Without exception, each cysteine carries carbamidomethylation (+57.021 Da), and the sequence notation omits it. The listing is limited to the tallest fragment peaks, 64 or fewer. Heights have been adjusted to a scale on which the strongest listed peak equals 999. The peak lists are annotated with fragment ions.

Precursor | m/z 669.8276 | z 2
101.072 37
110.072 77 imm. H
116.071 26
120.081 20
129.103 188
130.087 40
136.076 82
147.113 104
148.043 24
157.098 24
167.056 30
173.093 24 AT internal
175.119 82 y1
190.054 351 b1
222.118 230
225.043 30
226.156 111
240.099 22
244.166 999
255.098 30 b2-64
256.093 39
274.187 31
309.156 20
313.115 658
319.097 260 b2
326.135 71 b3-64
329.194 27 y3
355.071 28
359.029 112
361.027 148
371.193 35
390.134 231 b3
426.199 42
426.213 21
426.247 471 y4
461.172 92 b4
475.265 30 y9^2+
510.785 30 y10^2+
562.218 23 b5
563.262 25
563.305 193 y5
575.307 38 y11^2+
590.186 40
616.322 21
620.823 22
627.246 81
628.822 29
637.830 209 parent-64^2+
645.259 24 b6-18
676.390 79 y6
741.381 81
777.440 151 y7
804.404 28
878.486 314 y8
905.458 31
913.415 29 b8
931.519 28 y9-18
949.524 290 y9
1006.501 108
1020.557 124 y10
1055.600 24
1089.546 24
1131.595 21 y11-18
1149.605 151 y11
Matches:
1) [+42.0106]-M[+15.9949]EAATTLHPGPR	secure, 99%
Chemical formula: C56H91N17O19S
Calculated monoisotopic mass: 1337.6398 Da
Matched intensity: 49%
Backbone bonds with an ion: 10 of 11
Protein: Lysine-specific demethylase 5B (KDM5B, Q9UGL1)
Residues: 1-12
Precursor neutral mass: 1337.641 Da

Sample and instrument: The sample was sourced from Homo sapiens. Recorded for this sample: material: bladder tissue; method: LC-MS/MS, Q Exactive HF. Digestion of the proteins employed trypsin. Tandem mass spectra were obtained by HCD.